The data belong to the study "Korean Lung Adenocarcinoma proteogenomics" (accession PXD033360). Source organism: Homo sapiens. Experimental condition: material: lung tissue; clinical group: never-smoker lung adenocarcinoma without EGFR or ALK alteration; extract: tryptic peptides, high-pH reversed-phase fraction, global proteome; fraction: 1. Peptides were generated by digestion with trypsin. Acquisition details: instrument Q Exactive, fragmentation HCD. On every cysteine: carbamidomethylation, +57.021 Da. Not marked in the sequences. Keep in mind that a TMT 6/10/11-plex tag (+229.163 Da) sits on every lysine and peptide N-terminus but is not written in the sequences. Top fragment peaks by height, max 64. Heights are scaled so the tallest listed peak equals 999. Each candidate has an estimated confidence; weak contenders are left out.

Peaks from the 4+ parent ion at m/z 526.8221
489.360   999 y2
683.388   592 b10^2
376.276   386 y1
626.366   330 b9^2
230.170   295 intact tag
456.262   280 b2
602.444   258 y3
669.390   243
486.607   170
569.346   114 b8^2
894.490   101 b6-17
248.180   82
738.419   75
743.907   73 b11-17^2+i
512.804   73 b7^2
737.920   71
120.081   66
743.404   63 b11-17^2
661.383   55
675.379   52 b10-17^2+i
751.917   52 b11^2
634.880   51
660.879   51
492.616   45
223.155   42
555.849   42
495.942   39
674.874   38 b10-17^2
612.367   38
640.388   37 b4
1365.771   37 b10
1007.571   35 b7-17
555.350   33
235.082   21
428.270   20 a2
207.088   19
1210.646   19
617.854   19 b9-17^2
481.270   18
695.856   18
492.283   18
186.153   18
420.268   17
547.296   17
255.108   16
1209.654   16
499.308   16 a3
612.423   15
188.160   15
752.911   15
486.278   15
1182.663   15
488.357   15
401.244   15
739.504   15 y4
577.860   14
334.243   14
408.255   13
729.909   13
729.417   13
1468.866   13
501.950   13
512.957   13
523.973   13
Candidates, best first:
1) PEALRDLLNNHILK, 0.99
PTMs: only the fixed ones; Formula: C89[13C]8H164N24[15N]2O25; Protein's organism: Homo sapiens; Neutral mass: 2103.259 Da